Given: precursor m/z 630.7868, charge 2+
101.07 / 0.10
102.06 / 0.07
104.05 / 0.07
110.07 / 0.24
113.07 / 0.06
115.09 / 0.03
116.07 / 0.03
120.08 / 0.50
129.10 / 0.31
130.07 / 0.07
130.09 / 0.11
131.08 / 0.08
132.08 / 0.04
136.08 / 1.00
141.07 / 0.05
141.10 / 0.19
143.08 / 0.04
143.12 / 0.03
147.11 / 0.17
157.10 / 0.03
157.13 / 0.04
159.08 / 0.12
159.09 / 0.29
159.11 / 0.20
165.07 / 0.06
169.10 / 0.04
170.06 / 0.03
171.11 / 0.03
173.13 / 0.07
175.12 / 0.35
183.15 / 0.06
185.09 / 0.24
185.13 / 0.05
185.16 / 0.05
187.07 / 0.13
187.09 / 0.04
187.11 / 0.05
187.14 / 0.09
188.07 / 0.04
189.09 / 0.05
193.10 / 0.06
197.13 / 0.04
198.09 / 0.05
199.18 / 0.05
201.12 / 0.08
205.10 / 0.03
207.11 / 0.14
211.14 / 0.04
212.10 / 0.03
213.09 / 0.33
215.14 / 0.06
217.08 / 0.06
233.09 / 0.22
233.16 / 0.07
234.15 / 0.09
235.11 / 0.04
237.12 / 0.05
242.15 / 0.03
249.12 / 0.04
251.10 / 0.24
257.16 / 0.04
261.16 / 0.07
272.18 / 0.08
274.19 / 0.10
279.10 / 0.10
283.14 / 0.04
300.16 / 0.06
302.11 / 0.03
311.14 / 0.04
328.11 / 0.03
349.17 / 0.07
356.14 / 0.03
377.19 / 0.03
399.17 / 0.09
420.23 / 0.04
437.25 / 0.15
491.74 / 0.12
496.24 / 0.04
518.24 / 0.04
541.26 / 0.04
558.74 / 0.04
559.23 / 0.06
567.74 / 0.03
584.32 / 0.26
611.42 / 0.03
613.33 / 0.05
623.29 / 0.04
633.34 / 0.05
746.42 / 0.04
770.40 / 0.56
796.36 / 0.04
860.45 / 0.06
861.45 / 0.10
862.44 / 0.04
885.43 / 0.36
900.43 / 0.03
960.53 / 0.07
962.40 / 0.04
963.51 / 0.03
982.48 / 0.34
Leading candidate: YDPDWFYVR
How sure: firm, 99%
Other contenders: nothing close
Modifications: none; Elemental formula: C62H77N13O16; Calculated monoisotopic mass: 1259.5611 Da; Intensity explained: 50%; Bonds covered: 7 of 8; Taxon: Drosophila melanogaster; Neutral mass: 1259.559 Da; Order taken from the database: Y1-D2
Fragment ions: 120.08 is imm F, 136.08 is imm Y, 159.09 is imm W, 175.12 is y1, 185.09 is internal-DP-CO, 213.09 is internal-DP, 251.10 is a2, 257.16 is y2-NH3, 274.19 is y2, 279.10 is b2, 283.14 is internal-FY-CO, 302.11 is internal-DW, 311.14 is internal-FY, 328.11 is internal-DPD, 377.19 is y5-NH3²⁺, 399.17 is internal-PDW, 420.23 is y3-NH3, 437.25 is y3, 491.74 is y7²⁺, 584.32 is y4, 770.40 is y5, 885.43 is y6, 982.48 is y7

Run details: Origin (species): Drosophila melanogaster. Digestion was done with trypsin. Instrument = Q Exactive; fragmentation = HCD.